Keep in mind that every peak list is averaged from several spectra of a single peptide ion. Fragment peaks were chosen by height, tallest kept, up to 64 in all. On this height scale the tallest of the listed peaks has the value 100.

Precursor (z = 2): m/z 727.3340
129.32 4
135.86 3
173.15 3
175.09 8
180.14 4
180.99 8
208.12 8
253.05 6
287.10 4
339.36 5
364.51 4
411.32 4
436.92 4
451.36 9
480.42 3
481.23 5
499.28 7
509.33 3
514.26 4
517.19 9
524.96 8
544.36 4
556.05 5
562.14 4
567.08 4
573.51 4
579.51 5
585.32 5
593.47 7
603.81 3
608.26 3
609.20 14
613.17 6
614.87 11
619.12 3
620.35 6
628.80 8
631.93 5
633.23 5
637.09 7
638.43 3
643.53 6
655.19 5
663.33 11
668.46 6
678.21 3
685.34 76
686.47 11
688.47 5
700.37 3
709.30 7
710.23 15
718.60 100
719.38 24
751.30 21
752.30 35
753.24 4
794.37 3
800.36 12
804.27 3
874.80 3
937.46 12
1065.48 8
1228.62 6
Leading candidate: QPYQHDPHFER
Estimated probability: 99%
Modifications: none
Formula: C65H88N20O19
Explained intensity: 58%
Backbone bonds with an ion: 8 of 10
Order not fixed by the main ion series: P7-H8, F9-E10
Peaks accounted for: 718.60 [p-H2O^2+], 685.34 [y5], 752.30 [b6-NH3], 751.30 [b6-H2O], 937.46 [y7], 800.36 [y6], 614.87 [y9^2+], 663.33 [y10^2+], 686.47 [y5 13C], 517.19 [b4], 451.36 [y3], 208.12 [b2-H2O], 175.09 [y1], 1065.48 [y8], 499.28 [b4-H2O], 1228.62 [y9], 753.24 [b6-NH3 13C], 287.10 [y2-NH3]

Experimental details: Organism(s): Escherichia coli. The spectra were recorded with HCD fragmentation. MS2 resolution: low (0.5 m/z tolerance).